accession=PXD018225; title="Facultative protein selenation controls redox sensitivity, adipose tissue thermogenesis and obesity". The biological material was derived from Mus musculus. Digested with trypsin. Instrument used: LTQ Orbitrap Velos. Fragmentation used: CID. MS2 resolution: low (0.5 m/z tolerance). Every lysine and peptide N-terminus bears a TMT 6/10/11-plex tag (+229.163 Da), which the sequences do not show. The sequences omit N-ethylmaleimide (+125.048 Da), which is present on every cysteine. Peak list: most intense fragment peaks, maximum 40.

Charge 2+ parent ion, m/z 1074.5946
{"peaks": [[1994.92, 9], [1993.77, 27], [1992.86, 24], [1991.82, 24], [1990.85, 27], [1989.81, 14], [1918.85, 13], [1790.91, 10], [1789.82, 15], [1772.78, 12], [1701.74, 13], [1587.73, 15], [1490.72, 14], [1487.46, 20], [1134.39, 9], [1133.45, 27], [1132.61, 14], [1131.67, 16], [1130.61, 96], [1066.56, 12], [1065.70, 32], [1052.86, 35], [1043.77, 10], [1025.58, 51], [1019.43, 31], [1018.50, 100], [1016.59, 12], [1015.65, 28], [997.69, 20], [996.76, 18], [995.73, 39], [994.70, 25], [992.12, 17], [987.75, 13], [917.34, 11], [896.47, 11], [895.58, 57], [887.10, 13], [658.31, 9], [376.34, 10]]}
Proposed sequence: EWLKDTCGANAK
Confidence: 99%
Modified residues: only the fixed ones
Chemical formula: C87[13C]12H157N20[15N]3O27S
Error: +4.3 ppm
Matched intensity: 56%
Protein: Barrier-to-autointegration factor (Banf1, O54962)
Position in protein: 61-72
Species: Mus musculus
Observed mass: 2147.175 Da
Residues the ladder does not order: W2-L3, C7-A9
Explained peaks: 1018.50 [y7], 1130.61 [b5], 895.58 [y11(2+)], 1065.70 [prec-H2O(2+)], 1019.43 [y7 isotope], 1015.65 [b4], 1133.45 [y8], 997.69 [b4-H2O], 1131.67 [b5 isotope], 1587.73 [b9], 1789.82 [y11], 1490.72 [y9], 1701.74 [b10], 1016.59 [b4 isotope], 1772.78 [b11], 917.34 [y6], 376.34 [y1], 1790.91 [y11 isotope], 658.31 [b3], 1134.39 [y8 isotope]